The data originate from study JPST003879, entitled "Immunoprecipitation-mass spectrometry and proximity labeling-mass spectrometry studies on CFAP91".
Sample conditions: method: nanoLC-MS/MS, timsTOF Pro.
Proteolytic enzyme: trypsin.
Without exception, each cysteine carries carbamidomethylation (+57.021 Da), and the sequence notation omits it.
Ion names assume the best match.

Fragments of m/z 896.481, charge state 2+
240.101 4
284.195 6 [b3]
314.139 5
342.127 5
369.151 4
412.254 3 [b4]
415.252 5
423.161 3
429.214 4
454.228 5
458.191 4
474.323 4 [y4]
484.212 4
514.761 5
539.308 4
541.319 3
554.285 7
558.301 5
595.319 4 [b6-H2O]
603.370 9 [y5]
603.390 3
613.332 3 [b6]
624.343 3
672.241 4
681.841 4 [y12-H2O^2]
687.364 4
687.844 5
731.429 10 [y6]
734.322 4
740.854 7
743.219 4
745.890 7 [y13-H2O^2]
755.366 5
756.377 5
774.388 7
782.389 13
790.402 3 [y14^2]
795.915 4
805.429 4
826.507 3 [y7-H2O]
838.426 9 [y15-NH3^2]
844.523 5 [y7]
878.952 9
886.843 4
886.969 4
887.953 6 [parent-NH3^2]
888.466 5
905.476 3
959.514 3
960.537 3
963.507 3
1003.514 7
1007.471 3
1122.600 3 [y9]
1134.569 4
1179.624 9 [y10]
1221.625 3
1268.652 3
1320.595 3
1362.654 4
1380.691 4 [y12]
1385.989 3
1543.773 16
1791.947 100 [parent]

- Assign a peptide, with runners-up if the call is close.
  VLAQNSGYDLQETLIK, probability 0.99

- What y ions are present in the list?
  y4, y5, y6, y7, y9, y10, y12 and y14.

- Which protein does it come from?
  T-complex protein 1 subunit zeta-2 (Cct6b, Q61390), residues 450 to 465.